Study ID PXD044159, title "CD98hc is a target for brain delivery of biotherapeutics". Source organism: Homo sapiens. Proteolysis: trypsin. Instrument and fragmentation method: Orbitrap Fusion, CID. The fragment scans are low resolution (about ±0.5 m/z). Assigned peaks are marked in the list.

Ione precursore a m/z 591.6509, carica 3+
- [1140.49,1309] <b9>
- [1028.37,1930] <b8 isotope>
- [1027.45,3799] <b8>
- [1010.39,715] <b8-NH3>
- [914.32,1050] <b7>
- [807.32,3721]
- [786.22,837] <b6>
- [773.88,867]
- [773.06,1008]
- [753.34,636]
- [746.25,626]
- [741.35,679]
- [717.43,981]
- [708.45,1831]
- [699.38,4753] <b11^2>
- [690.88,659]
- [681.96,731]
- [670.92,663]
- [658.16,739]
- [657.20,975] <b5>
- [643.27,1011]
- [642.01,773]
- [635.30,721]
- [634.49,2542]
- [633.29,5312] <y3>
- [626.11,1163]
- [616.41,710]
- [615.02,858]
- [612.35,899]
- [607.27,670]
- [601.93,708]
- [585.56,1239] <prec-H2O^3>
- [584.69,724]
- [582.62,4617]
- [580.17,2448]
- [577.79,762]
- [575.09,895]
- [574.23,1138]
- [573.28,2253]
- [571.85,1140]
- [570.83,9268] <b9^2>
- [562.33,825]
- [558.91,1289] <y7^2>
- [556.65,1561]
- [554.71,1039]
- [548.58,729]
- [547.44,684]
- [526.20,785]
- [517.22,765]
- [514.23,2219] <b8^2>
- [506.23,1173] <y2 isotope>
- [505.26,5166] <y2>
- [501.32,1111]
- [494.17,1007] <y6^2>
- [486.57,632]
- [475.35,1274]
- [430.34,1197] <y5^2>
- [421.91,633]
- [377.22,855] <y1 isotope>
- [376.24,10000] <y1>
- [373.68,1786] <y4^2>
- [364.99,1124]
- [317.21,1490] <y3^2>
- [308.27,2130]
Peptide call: NLENWEQILQEK(+229.16)
Posterior probability: 99%
PTMs: a TMT 6/10/11-plex tag on K12; Elemental formula: C76[13C]4H126N19[15N]O25; Calculated mass: 1771.9308 Da; Cleavages seen: 7 of 11; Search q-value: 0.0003; Protein match: DmX-like protein 2 (DMXL2, Q8TDJ6); Residues: 2549-2560; Organism: Homo sapiens